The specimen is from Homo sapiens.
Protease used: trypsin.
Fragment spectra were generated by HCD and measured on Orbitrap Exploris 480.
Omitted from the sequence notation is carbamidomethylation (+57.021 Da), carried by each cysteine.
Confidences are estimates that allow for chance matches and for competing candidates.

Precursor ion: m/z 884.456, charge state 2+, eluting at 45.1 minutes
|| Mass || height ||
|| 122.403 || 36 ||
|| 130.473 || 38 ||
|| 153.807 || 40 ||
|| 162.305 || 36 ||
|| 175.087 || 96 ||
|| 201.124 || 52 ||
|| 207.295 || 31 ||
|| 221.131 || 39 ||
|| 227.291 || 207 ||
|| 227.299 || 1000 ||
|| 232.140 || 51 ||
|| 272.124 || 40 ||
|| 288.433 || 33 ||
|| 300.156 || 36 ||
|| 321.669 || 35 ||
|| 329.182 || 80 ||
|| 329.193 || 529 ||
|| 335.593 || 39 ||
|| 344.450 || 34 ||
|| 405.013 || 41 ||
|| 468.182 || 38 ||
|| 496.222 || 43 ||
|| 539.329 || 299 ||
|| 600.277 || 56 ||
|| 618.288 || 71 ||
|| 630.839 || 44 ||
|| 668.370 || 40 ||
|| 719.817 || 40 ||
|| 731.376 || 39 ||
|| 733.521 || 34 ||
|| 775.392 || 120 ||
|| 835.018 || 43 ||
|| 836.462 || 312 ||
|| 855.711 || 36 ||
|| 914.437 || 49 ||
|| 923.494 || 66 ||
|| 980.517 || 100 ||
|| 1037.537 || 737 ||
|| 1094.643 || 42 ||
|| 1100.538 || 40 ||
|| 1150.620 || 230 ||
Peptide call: LSW(+15.99)SQLGGSPAEPIPGR - leaning, 70%
Precursor neutral mass: 1766.897 Da
Marked peaks:
1037.537,y11
329.193,y3
836.462,y8
539.329,y5
1150.620,y12
775.392,y15-H2O²⁺
980.517,y10
329.182,internal-SQL
618.288,b5
923.494,y9
600.277,b5-H2O
201.124,b2
232.140,y2
914.437,b9-H2O
630.839,y13-H2O²⁺
668.370,y6
1100.538,b11
731.376,b6